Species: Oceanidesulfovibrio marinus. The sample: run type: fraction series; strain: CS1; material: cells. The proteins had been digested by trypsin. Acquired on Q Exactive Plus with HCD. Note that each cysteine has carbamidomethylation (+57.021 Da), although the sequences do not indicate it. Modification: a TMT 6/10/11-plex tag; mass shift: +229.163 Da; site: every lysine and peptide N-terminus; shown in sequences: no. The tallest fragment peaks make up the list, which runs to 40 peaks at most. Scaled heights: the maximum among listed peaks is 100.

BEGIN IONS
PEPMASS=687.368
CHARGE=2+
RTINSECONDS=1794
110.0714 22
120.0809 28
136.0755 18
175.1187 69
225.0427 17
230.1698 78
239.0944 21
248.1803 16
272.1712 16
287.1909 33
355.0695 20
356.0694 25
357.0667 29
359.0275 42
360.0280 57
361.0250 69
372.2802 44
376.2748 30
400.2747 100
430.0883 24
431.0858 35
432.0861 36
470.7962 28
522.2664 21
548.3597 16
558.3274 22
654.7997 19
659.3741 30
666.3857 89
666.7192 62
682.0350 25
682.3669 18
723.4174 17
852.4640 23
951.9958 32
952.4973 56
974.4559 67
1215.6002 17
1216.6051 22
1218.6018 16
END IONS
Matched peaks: 120.0809 is immonium F, 175.1187 is y1, 230.1698 is tag ion, 287.1909 is b1, 372.2802 is a2, 400.2747 is b2, 522.2664 is y4, 723.4174 is b5, 852.4640 is b6, 974.4559 is y8
Peptide matches:
#1 GLPPEEFAER, 0.99
Monoisotopic mass: 1372.7190 Da